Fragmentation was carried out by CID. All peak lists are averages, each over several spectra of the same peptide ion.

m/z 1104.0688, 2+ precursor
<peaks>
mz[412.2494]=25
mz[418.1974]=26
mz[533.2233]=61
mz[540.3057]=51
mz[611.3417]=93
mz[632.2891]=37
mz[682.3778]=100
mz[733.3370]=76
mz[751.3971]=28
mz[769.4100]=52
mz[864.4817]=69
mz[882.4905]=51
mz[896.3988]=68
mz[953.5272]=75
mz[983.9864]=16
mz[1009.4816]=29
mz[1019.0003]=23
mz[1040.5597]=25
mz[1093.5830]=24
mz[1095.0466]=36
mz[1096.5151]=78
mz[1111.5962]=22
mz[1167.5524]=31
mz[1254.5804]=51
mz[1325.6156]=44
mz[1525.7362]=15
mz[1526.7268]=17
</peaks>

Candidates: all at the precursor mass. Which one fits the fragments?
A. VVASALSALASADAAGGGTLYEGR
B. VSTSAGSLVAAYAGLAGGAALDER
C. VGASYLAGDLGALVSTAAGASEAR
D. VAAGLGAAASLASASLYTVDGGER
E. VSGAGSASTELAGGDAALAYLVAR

Option D.

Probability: 99%
Ions assigned:
b9 682.3778
b8 611.3417
y10 1096.5151
y7 733.3370
b12 953.5272
b11-18 864.4817
y8 896.3988
y5 533.2233
b10 769.4100
b7 540.3057
y12 1254.5804
b11 882.4905
y13 1325.6156
y6 632.2891
parent-18^2 1095.0466
y11 1167.5524
y9 1009.4816
b10-18 751.3971
y4 418.1974
b13 1040.5597
b5 412.2494
b14-18 1093.5830
y22^2 1019.0003
b14 1111.5962
y15+i 1526.7268
y15 1525.7362